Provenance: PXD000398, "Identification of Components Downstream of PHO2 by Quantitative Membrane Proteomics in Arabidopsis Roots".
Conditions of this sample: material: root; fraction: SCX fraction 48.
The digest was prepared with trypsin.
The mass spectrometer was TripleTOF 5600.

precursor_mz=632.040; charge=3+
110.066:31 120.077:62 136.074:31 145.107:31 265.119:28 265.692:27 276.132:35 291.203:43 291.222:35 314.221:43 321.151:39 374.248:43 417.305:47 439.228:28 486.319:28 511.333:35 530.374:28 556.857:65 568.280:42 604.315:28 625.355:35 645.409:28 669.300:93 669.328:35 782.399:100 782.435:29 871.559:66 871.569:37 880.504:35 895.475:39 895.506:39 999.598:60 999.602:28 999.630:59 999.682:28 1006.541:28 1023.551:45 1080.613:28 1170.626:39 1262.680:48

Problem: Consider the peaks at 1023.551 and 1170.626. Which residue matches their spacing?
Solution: A difference of 147.075 is observed; it matches phenylalanine (F), residue mass 147.068.

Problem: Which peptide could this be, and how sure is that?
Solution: [+144.1021]-K[+144.1021]LPPFQIITETYR [0.99]

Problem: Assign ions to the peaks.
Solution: 782.40 y6, 556.86 b7 2+, 999.63 b6, 417.31 b1, 1023.55 y8, 314.22 b3 2+, 568.28 y4, 321.15 y2-NH3, 1170.63 y9, 895.48 y7, 871.57 b5, 669.33 y5, 136.07 imm Y, 439.23 y3